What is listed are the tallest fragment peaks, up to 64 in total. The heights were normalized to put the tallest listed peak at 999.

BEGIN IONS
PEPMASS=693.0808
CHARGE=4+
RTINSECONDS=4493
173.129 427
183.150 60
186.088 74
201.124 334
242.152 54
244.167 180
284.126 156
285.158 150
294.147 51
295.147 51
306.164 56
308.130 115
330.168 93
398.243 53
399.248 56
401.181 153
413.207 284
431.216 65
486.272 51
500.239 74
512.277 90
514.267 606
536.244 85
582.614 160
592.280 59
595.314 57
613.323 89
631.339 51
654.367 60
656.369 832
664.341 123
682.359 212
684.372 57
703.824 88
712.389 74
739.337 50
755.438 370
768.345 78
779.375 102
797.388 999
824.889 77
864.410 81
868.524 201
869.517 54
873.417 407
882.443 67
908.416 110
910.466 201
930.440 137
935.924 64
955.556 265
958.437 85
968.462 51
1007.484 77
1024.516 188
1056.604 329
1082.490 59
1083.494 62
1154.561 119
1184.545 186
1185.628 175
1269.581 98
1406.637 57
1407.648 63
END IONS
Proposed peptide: RDELPADLNPLEHDFVEDKEVC[+58.0055]K [confident, 99%]
Mods: carboxymethylation on C22; Monoisotopic mass: 2768.2963 Da; Precursor mass error: -0.8 ppm; Share of listed intensity explained: 47%; Bonds covered: 18 of 22; Neutral mass: 2768.294 Da; Residues whose order the peaks leave open: R1-E3, E20-V21, C22-K23
Interpreted peaks:
308.130	y2
536.244	y4
664.341	y5
779.375	y6
908.416	y7
1007.484	y8
1154.561	y9
1269.581	y10
1406.637	y11
703.824	y11^2
768.345	y12^2
824.889	y13^2
873.417	y14^2
582.614	y14^3
930.440	y15^2
401.181	b3
514.267	b4
306.164	b5^2
682.359	b6
797.388	b7
910.466	b8
1024.516	b9
864.410	y14-18^2
486.272	a4
654.367	a6
284.126	int(PAD)
592.280	int(PLEHD)
1407.648	y11 13C
Likely interfering peptide: SLETSLVPLSDPK/2 at m/z 693.38, with b2 201.124, y2 244.167, b3 330.168, b4 431.216, b6 631.339, y6 656.369, y7 755.438, y8 868.524, y9 955.556, y10 1056.604

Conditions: The sample comes from Sus scrofa. Conditions of this sample: material: small intestinal submucosa; treatment: decellularized (commercial). Cleavage enzyme: trypsin. Spectra were acquired on Orbitrap Fusion.